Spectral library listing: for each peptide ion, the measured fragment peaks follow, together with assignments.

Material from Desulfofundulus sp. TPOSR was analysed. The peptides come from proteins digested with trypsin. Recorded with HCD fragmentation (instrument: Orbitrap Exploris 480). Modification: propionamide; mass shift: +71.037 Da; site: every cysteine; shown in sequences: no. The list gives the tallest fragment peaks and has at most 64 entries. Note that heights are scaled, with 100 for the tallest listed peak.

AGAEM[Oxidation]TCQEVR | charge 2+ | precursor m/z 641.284
117.6847[19],
129.0661[30] [b2],
129.1025[29],
162.2473[15],
175.1206[41] [y1],
200.1048[25] [b3],
274.1893[20] [y2],
477.2150[25] [y7++],
531.2940[29] [y4],
532.7361[21] [y8-H2O++],
609.7958[30],
626.7765[28],
632.2661[38] [p-H2O++],
632.7818[21],
705.3324[44] [y5],
806.3810[100] [y6],
889.4269[37] [y7-CH4SO],
953.4210[64] [y7],
989.5519[19]
Certainty: near certain